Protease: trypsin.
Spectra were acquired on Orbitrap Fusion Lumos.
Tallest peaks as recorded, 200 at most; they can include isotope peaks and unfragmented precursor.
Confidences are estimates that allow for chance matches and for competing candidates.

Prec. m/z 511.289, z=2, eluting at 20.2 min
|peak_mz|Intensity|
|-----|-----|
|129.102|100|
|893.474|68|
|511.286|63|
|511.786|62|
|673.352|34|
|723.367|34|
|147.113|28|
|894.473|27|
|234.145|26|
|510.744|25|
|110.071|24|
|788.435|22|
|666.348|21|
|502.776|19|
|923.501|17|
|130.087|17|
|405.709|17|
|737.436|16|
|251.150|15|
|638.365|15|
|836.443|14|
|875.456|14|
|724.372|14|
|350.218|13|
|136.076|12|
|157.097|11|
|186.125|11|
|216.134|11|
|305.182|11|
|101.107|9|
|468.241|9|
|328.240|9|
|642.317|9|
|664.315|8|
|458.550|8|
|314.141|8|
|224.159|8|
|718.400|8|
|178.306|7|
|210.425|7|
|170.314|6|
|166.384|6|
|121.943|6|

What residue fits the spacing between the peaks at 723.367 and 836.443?
The distance between the peaks is 113.076, which fits the residue mass of leucine or isoleucine (L/I), 113.084.

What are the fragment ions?
147.11: y1
234.15: y2
305.18: y3
468.24: y4
666.35: y6
723.37: y7
836.44: y8
893.47: y9
186.13: b2
788.44: b8
875.46: b9
129.10: y1-H2O
130.09: y1-NH3
216.13: y2-H2O
101.11: a1
502.78: precursor-NH3^2+
511.29: precursor^2+
136.08: imm(Y)
511.79: precursor^2+ isotope
724.37: y7 isotope
894.47: y9 isotope

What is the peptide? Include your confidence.
KGIGPTYASK
Certainty: 0.99

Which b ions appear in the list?
b2, b8 and b9.

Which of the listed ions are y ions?
y1, y2, y3, y4, y6, y7, y8 and y9.

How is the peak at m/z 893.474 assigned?
You are looking at y9 at m/z 893.474, which corresponds to the last 9 residues (GIGPTYASK), charge 1+.